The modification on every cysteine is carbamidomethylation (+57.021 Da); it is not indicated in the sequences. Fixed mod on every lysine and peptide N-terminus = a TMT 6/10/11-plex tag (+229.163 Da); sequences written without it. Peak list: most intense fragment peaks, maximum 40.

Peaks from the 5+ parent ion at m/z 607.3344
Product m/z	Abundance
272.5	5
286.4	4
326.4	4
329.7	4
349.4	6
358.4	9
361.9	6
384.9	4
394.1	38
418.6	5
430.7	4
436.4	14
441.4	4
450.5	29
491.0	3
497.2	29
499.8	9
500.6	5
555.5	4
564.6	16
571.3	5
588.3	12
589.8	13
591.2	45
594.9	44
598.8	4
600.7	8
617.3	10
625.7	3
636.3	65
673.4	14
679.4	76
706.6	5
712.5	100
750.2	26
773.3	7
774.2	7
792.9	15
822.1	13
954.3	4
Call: M[+15.9949]GHSGAIVEGSGTDAESKKQALR (prob. 99%)
Mods: oxidation on M1; Elemental formula: C119[13C]12H221N34[15N]3O42S; Matched intensity: 63%; Protein match: Succinate--CoA ligase [ADP-forming] subunit alpha, mitochondrial (LSC1, P53598); Organism: Saccharomyces cerevisiae
Matched peaks:
mz,ion
329.7,b4^2+
358.4,b5^2+
394.1,b6^2+
450.5,b7^2+
499.8,b8^2+
564.6,b9^2+
571.3,b3
588.3,y12^3+
617.3,y13^3+
636.3,b11^2+ or y14^3+
673.4,y15-H2O^3+ or y15-NH3^3+
679.4,y15^3+
712.5,y16^3+
750.2,y17^3+
792.9,y19^3+

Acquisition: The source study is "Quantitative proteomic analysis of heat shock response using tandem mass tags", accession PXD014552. The material is from Saccharomyces cerevisiae. Yeast proteome changes during the heat shock response were quantified with TMT 2-plex labelling to assess the precision of peptide-level quantitation using multinotch MS3. Each labelled mix combines two conditions, was fractionated by basic-pH reversed-phase chromatography, and was analysed as a series of fractions; three such experiments were run. Sample details: run type: fraction series; method: TMT 2-plex, multinotch SPS-MS3, Orbitrap Fusion; fraction: super-fraction 4. Fragments were measured at unit resolution, so match them within 0.5 m/z.